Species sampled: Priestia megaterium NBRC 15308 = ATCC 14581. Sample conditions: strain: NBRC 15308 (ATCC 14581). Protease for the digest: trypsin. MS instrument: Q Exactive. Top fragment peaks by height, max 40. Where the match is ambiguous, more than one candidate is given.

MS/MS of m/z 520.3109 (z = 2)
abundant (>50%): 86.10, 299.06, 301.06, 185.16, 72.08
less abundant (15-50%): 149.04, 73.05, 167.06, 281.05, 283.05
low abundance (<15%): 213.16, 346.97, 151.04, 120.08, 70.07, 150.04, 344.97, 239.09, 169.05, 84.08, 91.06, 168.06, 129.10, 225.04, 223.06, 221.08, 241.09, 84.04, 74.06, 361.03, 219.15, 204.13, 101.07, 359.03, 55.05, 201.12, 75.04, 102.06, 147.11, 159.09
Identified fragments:
147.11  y(1) +K
204.13  y(2) +G
213.16  b(2) +LV
129.10  y(1)-H2O
185.16  a(2)
70.07  imm(P)
72.08  imm(V)
84.04  imm(E-H2O)
84.08  imm(K-NH3)
86.10  imm(L/I)
101.07  imm(Q)
102.06  imm(E)
Proposed peptides:
* LVVEQPGLGK, probability 90%
Modified residues: none
Chemical formula: C47H82N12O14
Mass error: -0.1 ppm
Matched intensity: 38%
Source protein: 2-oxoglutarate dehydrogenase E1 component (sucA, A0A0B6AC52)
Protein's organism: Priestia megaterium
Neutral mass: 1038.607 Da